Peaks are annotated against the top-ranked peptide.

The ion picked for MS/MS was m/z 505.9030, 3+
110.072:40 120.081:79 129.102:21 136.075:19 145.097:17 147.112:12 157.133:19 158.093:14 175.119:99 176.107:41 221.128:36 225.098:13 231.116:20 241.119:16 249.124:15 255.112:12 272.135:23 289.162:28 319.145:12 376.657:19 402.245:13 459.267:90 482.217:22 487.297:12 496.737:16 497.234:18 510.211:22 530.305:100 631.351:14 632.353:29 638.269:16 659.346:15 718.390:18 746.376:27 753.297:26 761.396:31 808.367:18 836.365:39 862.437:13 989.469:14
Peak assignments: [(530.305, "y5"), (175.119, "y1"), (459.267, "y4"), (120.081, "imm(F)"), (110.072, "imm(H)"), (289.162, "y2"), (746.376, "y7"), (753.297, "b6-NH3"), (272.135, "y2-NH3"), (510.211, "b4-NH3"), (376.657, "b6-H2O^2+"), (638.269, "b5-NH3"), (659.346, "y6"), (158.093, "y1-NH3"), (989.469, "y9"), (402.245, "y3"), (225.098, "b2-H2O"), (319.145, "b5-H2O^2+")]
Best candidate: QNFHQDSEAGINR
Assignment confidence: 0.99
Molecular formula: C62H94N22O23
Monoisotopic mass: 1514.6862 Da
Share of listed intensity explained: 59%
Cleavages seen: 8 of 12
Protein match: Ferritin (DPMN_005114, A0A9D4RTK9)
Neutral mass: 1514.687 Da

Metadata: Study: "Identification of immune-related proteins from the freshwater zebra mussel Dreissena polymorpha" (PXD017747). Source species: Dreissena polymorpha. Digestion was done with trypsin. Source instrument: Q Exactive HF.